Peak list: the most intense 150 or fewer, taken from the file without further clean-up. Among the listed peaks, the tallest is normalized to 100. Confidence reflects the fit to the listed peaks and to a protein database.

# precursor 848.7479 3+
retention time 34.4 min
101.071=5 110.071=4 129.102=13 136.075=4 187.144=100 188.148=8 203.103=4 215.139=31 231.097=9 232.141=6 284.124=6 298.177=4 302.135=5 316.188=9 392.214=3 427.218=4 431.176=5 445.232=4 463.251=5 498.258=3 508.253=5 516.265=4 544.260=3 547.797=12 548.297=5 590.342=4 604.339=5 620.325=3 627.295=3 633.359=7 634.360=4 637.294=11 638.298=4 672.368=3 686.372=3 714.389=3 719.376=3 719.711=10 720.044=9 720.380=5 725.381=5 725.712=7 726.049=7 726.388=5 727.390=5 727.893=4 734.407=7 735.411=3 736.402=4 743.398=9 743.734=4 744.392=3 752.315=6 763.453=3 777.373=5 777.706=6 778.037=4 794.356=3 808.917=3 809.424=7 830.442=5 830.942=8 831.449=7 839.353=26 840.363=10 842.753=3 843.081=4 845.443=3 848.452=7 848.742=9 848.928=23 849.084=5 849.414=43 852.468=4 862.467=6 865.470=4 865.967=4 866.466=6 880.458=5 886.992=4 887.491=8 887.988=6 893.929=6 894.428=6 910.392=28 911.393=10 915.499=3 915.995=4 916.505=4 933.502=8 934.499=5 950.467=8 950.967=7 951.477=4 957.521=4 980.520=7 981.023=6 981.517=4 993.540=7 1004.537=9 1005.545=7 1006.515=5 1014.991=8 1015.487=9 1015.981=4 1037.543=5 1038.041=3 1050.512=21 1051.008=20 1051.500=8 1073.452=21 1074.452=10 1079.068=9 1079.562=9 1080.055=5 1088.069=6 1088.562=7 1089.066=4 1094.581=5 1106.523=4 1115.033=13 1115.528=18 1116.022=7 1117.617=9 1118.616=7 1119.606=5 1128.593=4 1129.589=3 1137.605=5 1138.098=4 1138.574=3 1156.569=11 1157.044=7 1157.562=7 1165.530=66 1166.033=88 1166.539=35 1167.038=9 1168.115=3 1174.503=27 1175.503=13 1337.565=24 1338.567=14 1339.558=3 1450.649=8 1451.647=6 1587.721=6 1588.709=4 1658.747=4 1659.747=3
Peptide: TITEAELKAHLYTYASDEFEGR (prob. 99%)
Chemical formula: C113H170N28O39
Monoisotopic mass: 2543.2180 Da
Mass error: +1.5 ppm
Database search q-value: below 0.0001
Species: Cellulophaga lytica
Order not shown by the fragments: T1-I2, F19-E20, G21-R22
Ions assigned: 110.071 is immonium H | 136.075 is immonium Y | 187.144 is a2 | 188.148 is a2+i | 203.103 is internal TE-CO | 215.139 is b2 | 231.097 is internal TE | 232.141 is y2 | 284.124 is internal TEA-H2O | 298.177 is b3-H2O | 302.135 is internal TEA | 316.188 is b3 | 427.218 is b4-H2O | 431.176 is internal TEAE | 445.232 is b4 | 498.258 is b5-H2O | 508.253 is y4 | 516.265 is b5 | 547.797 is b10(2+) | 548.297 is b10(2+)+i | 604.339 is b11(2+) | 627.295 is b6-H2O | 637.294 is y5 | 638.298 is y5+i | 736.402 is b13(2+) | 752.315 is y6 | 777.373 is y20(3+) | 777.706 is y20(3+)+i | 778.037 is y20(3+)+2i | 794.356 is y13(2+) | 808.917 is b14-H2O(2+) | 809.424 is b14-NH3(2+) | 839.353 is y7 | 840.363 is y7+i | 842.753 is precursor-H2O(3+) | 843.081 is precursor-H2O(3+)+i | 848.742 is precursor(3+) | 849.084 is precursor(3+)+i | 893.929 is y15(2+) | 894.428 is y15(2+)+i | 910.392 is y8 | 911.393 is y8+i | 950.467 is y16(2+) | 950.967 is y16(2+)+i | 951.477 is y16(2+)+2i | 957.521 is b9 | 1014.991 is y17(2+) | 1015.487 is y17(2+)+i | 1015.981 is y17(2+)+2i | 1050.512 is y18(2+) | 1051.008 is y18(2+)+i | 1051.500 is y18(2+)+2i | 1073.452 is y9 | 1074.452 is y9+i | 1094.581 is b10 | 1115.033 is y19(2+) | 1115.528 is y19(2+)+i | 1116.022 is y19(2+)+2i | 1157.044 is b20(2+) | 1174.503 is y10 | 1175.503 is y10+i | 1337.565 is y11 | 1338.567 is y11+i | 1450.649 is y12 | 1451.647 is y12+i | 1587.721 is y13 | 1658.747 is y14 | 1659.747 is y14+i

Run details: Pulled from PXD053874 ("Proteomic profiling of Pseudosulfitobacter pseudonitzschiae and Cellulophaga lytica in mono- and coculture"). Organisms in this study: Cellulophaga lytica and Pseudosulfitobacter pseudonitzschiae. Cells harvested from RMAR agar plates, lysed in SDS/DTT buffer by sonication, digested using protein aggregation capture on microparticles; nano-LC (nLC1000) Orbitrap Exploris 480 data-dependent MS/MS, label-free quantification with MaxQuant. Experimental condition: material: cells from agar colonies; medium: RMAR agar (1.2% agar). Proteolysis was carried out with trypsin. MS instrument: Orbitrap Exploris 480 | fragmentation: HCD.